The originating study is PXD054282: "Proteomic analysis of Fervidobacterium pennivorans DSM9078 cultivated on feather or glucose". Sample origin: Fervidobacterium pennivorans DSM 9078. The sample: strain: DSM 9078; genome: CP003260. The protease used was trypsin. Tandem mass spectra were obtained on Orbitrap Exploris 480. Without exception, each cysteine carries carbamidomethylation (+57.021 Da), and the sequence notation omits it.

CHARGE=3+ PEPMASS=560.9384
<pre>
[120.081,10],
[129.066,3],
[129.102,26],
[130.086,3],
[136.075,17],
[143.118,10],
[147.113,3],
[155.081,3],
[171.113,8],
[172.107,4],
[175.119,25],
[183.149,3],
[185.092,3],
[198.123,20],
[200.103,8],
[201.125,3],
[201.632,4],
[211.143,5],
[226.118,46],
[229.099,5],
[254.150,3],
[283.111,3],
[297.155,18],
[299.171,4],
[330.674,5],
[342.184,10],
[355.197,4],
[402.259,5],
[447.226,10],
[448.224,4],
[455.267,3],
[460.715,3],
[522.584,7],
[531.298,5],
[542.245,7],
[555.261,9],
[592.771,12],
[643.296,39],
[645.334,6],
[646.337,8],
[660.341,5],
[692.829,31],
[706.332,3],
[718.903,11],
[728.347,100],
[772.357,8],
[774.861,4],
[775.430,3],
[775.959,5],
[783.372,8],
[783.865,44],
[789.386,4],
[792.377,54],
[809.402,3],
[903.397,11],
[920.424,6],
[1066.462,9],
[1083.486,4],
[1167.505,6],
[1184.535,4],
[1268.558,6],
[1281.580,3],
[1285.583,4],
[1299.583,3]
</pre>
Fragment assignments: 136.075 imm Y; 143.118 int(AV-28); 171.113 int(AV); 172.107 int(QA-28); 175.119 y1; 198.123 a2; 200.103 int(QA); 201.125 int(VT); 201.632 y3(2+); 226.118 b2; 297.155 b3; 299.171 int(QAV); 330.674 y5(2+); 402.259 y3; 460.715 y7(2+); 531.298 y4; 542.245 y8(2+); 555.261 prec-17(3+); 592.771 y9(2+); 643.296 y10(2+); 660.341 y5; 692.829 y11(2+); 728.347 y12(2+); 772.357 y6-17; 783.372 y13-18(2+); 783.865 y13-17(2+); 789.386 y6; 792.377 y13(2+); 903.397 y7-17; 920.424 y7; 1066.462 y8-17; 1083.486 y8; 1167.505 y9-17; 1184.535 y9; 1268.558 y10-17; 1285.583 y10
Proposed peptide: PQAVTTYMEEEARR
ID confidence: 99%
Mods: none
Formula: C70H113N21O25S
Calculated monoisotopic mass: 1679.7937 Da
Precursor error: -0.2 ppm
Explained intensity: 78%
Cleavages seen: 12 of 13
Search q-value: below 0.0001
Measured neutral mass: 1679.793 Da
Specificity: one end was not made by the enzyme
Order not shown by the fragments: A12-R13